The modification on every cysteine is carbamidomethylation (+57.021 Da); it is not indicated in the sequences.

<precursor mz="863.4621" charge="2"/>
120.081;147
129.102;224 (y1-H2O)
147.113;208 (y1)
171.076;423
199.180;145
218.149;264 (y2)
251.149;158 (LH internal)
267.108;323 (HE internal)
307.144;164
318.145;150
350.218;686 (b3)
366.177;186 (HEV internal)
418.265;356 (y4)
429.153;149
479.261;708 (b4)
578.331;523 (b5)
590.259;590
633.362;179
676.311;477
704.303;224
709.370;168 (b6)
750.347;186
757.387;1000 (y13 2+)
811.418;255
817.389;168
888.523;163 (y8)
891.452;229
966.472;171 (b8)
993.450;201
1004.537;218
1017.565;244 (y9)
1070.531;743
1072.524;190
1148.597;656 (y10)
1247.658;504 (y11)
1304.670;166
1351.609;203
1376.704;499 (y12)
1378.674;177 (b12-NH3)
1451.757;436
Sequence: VLHEVMEQQTLSIAK (confidence 0.99)
Modifications: none; Molecular formula: C75H128N20O24S; Calculated mass: 1724.9131 Da; Precursor error: -2.0 ppm; Intensity explained: 56%; Protein match: DNA replication licensing factor MCM4 (MCM4, P33991); Organism: Homo sapiens; Precursor neutral mass: 1724.910 Da; Residues the ladder does not order: V1-L2, Q9-L11, S12-I13

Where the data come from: In terms of species, the sample is from Homo sapiens. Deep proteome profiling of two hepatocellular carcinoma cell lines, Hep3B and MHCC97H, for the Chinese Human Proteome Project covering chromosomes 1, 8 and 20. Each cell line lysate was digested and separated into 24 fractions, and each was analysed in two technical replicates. Sample conditions: run type: fraction series; strain: Hep3B; material: cells; health: hepatocellular carcinoma; method: Q Exactive, data-dependent LC-MS/MS; fraction: fraction 10. These are HCD spectra.